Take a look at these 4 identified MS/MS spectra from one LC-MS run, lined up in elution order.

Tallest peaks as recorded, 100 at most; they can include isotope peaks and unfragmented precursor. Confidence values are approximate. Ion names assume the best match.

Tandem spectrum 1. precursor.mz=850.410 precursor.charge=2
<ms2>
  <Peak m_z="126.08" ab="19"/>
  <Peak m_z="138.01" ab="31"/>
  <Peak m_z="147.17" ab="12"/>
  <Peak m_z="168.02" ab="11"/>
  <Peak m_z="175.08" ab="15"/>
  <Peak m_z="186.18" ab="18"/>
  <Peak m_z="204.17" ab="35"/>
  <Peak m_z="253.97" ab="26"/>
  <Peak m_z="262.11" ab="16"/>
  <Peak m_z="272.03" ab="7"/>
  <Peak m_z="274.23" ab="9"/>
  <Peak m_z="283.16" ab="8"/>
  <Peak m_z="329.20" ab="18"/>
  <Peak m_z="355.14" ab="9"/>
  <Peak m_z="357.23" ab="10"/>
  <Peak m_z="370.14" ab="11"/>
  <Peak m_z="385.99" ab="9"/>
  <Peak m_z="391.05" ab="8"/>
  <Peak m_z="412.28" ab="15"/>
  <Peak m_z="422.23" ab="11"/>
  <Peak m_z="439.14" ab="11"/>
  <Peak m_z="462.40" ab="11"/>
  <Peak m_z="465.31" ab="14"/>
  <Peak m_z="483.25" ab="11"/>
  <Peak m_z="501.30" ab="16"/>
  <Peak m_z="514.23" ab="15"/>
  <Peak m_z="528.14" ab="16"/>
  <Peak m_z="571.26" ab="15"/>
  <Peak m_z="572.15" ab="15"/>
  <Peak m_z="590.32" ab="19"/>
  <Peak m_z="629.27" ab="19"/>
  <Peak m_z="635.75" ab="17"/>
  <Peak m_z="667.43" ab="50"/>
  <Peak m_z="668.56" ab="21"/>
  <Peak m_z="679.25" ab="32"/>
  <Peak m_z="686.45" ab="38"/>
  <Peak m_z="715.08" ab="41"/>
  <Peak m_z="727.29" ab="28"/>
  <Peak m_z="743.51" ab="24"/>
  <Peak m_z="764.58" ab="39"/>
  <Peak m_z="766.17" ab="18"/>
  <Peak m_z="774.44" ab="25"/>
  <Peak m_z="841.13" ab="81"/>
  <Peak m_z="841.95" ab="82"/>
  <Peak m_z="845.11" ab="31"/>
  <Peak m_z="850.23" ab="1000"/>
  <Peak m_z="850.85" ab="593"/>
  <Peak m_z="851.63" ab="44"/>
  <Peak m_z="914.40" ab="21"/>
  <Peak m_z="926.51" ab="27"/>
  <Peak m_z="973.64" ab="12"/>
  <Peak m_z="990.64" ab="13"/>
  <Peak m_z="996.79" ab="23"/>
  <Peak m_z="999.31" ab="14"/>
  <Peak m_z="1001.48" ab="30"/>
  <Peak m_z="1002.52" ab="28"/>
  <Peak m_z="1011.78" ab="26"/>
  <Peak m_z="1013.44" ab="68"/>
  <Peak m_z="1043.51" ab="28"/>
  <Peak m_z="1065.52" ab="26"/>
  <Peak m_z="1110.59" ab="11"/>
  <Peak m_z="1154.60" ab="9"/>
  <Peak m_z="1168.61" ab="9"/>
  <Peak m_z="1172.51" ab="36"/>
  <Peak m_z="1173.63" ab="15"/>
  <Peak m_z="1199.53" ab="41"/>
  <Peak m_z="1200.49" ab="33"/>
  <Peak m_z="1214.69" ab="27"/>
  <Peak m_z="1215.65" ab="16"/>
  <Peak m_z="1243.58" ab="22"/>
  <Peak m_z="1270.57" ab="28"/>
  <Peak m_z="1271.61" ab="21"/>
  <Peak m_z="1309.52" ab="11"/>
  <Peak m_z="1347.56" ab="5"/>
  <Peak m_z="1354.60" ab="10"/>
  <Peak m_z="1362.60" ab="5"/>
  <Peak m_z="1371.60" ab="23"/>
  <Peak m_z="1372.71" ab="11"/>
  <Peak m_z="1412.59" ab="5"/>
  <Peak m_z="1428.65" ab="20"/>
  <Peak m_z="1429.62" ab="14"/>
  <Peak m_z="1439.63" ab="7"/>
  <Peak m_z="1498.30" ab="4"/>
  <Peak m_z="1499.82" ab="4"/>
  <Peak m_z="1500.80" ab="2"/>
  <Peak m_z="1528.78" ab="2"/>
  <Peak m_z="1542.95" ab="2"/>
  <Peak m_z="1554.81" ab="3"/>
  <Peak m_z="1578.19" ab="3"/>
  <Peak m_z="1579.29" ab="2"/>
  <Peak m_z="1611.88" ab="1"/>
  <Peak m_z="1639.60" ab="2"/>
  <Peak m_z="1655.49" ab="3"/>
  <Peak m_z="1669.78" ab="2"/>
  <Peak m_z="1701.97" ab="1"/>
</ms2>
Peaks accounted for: y1 = 175.08 | y2 = 262.11 | b4 = 329.20 | y3 = 391.05 | b5-H2O = 412.28 | b6-H2O = 483.25 | b6 = 501.30 | y5 = 590.32 | y11++ = 635.75 | y12++ = 686.45 | y6 = 727.29 | b8 = 774.44 | precursor-H2O++ = 841.13 | y8 = 926.51 | y9 = 1013.44 | b11 = 1110.59 | y10 = 1199.53 | y10 iso1 = 1200.49 | y11 = 1270.57 | y11 iso1 = 1271.61 | b13 = 1309.52 | y12-NH3 = 1354.60 | y12 = 1371.60 | y12 iso1 = 1372.71 | y14-NH3 = 1554.81
Leading candidate: AGSITAWSAQHQAESR - secure, 99%
Monoisotopic mass: 1698.8074 Da; Bonds covered: 10 of 15; Source protein: RIKEN cDNA B630019K06 gene (B630019K06Rik, Q7TNS5); Protein's organism: Mus musculus

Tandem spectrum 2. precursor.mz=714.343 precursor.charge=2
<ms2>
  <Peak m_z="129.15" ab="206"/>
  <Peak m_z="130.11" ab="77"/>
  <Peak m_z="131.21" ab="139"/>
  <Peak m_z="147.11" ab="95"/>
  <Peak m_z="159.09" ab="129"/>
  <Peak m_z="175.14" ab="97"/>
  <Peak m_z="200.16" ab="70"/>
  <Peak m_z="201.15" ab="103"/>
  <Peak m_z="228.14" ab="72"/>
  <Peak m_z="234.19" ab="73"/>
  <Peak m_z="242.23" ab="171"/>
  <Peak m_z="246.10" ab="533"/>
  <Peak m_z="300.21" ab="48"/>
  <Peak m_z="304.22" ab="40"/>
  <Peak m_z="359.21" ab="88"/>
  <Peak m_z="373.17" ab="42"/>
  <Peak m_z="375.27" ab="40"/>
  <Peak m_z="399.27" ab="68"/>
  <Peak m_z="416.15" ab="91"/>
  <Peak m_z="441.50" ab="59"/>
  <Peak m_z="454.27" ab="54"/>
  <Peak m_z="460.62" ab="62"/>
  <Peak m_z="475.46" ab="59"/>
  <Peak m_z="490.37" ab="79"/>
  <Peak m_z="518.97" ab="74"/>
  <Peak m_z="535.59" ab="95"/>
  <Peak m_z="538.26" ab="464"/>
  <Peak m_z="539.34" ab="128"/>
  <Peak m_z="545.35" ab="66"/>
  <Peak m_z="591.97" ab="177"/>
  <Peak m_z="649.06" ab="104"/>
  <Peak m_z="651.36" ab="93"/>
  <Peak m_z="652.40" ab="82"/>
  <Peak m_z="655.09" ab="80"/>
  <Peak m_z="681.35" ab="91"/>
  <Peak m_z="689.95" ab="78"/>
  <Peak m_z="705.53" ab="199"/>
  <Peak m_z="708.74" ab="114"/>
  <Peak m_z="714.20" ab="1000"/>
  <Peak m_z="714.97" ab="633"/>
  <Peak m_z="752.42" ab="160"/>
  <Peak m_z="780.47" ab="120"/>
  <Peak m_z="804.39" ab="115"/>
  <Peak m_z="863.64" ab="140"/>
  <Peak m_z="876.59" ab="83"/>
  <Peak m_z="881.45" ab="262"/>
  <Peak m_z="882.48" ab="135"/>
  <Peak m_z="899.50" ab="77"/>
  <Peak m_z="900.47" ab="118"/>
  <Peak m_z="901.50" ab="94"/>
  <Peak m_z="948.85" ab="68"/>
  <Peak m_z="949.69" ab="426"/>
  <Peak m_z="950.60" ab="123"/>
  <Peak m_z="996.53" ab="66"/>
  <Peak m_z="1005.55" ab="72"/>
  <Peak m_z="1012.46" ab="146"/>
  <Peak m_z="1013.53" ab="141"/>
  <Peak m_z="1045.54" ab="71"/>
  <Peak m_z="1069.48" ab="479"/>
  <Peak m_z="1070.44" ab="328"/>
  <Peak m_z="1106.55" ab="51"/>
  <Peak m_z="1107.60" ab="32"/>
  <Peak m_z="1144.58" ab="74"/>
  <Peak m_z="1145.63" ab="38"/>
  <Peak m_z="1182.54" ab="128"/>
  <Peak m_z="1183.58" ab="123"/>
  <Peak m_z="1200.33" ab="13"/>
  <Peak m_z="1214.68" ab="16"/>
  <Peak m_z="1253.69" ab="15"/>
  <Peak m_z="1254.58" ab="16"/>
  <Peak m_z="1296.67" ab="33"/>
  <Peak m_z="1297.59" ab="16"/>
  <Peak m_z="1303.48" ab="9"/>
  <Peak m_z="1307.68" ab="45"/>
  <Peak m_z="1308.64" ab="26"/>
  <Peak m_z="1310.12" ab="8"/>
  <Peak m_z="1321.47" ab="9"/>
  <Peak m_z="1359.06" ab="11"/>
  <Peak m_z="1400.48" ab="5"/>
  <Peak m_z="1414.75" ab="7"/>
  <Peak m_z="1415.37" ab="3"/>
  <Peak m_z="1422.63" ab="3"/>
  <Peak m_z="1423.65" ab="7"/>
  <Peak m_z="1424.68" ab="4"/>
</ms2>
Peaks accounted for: y1 = 175.14 | b2-H2O = 228.14 | b2 = 246.10 | y2 = 304.22 | b3 = 359.21 | b4-NH3 = 399.27 | b4 = 416.15 | y7++ = 441.50 | y4 = 538.26 | y4 iso1 = 539.34 | y10++ = 591.97 | y11++ = 649.06 | y5 = 651.36 | precursor-H2O++ = 705.53 | y6 = 752.42 | y7 = 881.45 | y7 iso1 = 882.48 | y8 = 1012.46 | y9 = 1069.48 | y9 iso1 = 1070.44 | b10-H2O = 1106.55 | y10 = 1182.54 | b11 = 1253.69 | y11 = 1296.67 | y11 iso1 = 1297.59
Leading candidate: MNIGMETLPHER - secure, 99%
Monoisotopic mass: 1426.6697 Da; Bonds covered: 10 of 11

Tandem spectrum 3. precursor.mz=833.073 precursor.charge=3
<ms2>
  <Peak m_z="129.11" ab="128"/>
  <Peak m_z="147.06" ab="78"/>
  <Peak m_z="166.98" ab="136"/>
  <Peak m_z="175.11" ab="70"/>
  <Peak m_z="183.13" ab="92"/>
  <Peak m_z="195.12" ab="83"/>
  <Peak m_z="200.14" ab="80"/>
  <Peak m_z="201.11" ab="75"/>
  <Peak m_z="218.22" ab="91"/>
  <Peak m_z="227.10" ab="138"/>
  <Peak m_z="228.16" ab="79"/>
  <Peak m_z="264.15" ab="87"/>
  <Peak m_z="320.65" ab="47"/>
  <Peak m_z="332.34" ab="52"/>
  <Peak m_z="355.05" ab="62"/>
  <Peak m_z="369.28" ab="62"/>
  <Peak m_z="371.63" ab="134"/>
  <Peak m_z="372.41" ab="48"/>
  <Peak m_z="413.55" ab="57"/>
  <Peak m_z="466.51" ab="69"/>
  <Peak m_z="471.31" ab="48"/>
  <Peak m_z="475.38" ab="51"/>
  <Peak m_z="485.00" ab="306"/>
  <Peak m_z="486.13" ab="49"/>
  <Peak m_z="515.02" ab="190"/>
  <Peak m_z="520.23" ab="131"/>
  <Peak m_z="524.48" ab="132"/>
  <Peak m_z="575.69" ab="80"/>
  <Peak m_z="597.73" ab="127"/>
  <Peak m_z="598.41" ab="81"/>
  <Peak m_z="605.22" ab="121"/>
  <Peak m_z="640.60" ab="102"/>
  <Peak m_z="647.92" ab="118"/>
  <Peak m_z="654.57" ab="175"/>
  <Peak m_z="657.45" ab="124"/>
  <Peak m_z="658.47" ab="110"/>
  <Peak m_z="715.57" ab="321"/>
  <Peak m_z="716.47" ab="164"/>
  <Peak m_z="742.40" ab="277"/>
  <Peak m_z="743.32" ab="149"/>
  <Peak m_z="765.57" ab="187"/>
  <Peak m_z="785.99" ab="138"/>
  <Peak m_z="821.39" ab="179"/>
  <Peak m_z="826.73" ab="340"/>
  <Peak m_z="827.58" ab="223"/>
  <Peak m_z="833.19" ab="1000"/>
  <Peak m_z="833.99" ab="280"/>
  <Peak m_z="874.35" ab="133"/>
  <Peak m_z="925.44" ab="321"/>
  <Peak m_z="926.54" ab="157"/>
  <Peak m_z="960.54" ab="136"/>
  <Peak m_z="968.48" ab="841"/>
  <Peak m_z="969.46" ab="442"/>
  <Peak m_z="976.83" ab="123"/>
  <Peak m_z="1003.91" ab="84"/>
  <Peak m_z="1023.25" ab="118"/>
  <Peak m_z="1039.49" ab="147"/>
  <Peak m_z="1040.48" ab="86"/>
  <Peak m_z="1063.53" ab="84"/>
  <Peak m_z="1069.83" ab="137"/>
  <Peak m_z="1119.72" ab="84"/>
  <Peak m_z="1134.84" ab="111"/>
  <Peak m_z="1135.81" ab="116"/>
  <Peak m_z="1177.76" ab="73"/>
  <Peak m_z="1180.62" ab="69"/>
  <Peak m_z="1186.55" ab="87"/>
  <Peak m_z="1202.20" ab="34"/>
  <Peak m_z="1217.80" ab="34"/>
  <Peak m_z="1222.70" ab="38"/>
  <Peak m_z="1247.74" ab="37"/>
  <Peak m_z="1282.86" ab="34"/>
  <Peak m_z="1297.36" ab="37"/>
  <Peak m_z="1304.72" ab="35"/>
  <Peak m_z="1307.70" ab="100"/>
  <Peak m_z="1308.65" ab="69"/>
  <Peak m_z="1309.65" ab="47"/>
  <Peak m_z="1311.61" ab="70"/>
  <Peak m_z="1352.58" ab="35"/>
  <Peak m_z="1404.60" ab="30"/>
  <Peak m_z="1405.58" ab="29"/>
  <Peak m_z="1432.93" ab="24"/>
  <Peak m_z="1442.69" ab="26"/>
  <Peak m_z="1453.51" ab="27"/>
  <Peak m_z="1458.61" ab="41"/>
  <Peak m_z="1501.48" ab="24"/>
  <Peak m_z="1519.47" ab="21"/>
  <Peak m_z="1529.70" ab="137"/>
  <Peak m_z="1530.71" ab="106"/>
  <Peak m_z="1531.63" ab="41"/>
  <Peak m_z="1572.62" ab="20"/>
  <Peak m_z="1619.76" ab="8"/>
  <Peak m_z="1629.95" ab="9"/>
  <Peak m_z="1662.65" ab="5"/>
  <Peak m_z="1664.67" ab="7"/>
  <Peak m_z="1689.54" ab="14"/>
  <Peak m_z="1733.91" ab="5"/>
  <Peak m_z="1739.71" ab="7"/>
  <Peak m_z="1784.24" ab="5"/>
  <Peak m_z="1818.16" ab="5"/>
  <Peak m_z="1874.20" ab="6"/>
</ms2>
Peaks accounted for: y1 = 175.11 | b2-NH3 = 227.10 | b5++ = 264.15 | y8++ = 371.63 | b8++ = 413.55 | y5 = 471.31 | y10++ = 485.00 | y11++ = 520.23 | y8 = 742.40 | y8 iso1 = 743.32 | b15++ = 765.57 | precursor-H2O+++ = 826.73 | b9 = 925.44 | b9 iso1 = 926.54 | y10 = 968.48 | y10 iso1 = 969.46 | y11 = 1039.49 | y11 iso1 = 1040.48 | b12 = 1180.62 | y12 = 1186.55 | b13 = 1311.61 | y14 = 1404.60 | y14 iso1 = 1405.58 | b15 = 1529.70 | b15 iso1 = 1530.71 | y16 = 1572.62
Leading candidate: SRSPVDSPVPASMFAPEPSSPGAAR - secure, 99%
Monoisotopic mass: 2496.2067 Da; Bonds covered: 11 of 24; Source protein: GTP-binding protein 1 (Gtpbp1, O08582); Protein's organism: Mus musculus

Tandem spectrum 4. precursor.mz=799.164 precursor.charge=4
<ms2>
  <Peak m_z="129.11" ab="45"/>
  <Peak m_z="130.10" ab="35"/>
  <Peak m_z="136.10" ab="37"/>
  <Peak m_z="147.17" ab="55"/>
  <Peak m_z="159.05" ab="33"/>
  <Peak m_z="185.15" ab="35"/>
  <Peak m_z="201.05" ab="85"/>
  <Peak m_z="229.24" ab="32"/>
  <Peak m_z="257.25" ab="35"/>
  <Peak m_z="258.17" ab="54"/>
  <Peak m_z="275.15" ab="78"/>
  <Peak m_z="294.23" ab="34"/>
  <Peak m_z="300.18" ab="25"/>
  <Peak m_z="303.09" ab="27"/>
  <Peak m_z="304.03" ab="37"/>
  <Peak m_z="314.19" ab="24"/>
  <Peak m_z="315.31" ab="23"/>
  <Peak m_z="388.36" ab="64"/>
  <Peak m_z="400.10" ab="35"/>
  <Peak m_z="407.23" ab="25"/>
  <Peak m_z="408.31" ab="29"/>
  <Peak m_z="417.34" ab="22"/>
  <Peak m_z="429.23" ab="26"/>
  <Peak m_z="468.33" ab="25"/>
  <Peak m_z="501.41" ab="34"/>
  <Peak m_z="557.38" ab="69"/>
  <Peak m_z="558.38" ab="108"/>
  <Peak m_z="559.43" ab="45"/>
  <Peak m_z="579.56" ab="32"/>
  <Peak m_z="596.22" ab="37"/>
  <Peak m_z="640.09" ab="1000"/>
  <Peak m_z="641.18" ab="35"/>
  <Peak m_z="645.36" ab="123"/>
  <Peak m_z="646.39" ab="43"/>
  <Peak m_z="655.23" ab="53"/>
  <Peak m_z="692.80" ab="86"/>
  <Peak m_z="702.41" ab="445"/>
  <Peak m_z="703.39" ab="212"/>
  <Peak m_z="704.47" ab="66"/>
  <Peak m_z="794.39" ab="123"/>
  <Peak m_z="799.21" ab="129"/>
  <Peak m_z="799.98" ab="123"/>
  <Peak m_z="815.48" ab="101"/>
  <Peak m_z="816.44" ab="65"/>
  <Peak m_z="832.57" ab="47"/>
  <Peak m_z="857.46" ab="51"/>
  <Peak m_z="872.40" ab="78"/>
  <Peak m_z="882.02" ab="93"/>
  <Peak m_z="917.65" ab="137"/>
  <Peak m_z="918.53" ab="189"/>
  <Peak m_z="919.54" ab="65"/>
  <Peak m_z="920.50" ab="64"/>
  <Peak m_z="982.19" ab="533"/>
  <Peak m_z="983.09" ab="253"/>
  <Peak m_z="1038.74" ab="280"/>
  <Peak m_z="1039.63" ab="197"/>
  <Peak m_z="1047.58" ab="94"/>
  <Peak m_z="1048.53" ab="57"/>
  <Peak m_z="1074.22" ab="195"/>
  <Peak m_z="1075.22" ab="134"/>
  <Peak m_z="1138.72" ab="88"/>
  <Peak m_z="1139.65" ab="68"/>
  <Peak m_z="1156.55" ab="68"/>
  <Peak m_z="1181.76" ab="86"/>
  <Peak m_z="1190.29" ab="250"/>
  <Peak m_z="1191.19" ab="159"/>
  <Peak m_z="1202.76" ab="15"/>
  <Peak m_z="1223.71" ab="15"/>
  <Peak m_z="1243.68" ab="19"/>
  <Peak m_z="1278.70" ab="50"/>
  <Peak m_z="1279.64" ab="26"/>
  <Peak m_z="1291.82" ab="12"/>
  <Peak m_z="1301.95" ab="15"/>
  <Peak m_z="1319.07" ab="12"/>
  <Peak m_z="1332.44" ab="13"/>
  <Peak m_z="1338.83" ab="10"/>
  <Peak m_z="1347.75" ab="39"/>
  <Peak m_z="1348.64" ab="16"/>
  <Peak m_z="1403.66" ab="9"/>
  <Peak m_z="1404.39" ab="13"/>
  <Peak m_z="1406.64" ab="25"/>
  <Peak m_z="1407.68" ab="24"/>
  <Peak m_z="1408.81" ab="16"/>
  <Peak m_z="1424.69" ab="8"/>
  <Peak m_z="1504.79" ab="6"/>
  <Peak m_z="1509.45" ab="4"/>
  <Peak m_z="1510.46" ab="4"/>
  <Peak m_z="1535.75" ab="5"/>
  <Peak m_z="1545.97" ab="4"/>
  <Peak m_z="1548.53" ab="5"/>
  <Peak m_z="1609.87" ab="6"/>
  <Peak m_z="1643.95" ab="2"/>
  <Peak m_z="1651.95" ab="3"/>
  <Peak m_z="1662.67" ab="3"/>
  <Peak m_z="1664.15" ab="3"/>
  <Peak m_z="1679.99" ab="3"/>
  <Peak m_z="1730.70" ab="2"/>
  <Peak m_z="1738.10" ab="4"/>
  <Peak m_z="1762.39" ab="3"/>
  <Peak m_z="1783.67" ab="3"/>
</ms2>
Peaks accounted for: y1-H2O = 129.11 | immonium Y = 136.10 | y1 = 147.17 | immonium W = 159.05 | y2-H2O = 257.25 | y2-NH3 = 258.17 | y2 = 275.15 | y3 = 388.36 | y8++ = 408.31 | b7++ = 429.23 | b4 = 468.33 | y4 = 501.41 | y5 = 558.38 | y5 iso1 = 559.43 | y6 = 645.36 | y6 iso1 = 646.39 | b17+++ = 692.80 | y7 = 702.41 | y7 iso1 = 703.39 | y8 = 815.48 | y8 iso1 = 816.44 | b13++ = 832.57 | b7 = 857.46 | b14++ = 882.02 | b15++ = 917.65 | y9 = 918.53 | y9 iso1 = 919.54 | b16++ = 982.19 | b17++ = 1038.74 | y10 = 1047.58 | y10 iso1 = 1048.53 | b18++ = 1074.22 | b19++ = 1138.72 | b9 = 1156.55 | b20++ = 1190.29 | b11 = 1406.64 | b11 iso1 = 1407.68
Leading candidate: KPNQPYEWISYKEVAELAECIGSGLIQK - secure, 99%
Monoisotopic mass: 3192.6165 Da; Bonds covered: 19 of 27; Source protein: Long-chain-fatty-acid--CoA ligase 1 (Acsl1, P41216); Protein's organism: Mus musculus

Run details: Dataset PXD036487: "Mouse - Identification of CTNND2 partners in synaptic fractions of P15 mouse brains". Sample species: Mus musculus. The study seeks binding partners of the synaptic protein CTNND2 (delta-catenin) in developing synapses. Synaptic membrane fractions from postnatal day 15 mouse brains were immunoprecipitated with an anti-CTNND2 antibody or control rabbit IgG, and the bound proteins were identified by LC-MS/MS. Recorded for this sample: strain: Swiss; material: brain synaptic membrane fraction; time: postnatal day 15. The digest was prepared with trypsin. Instrument and fragmentation method: Orbitrap Fusion, HCD. The fragment scans are low resolution (about ±0.5 m/z).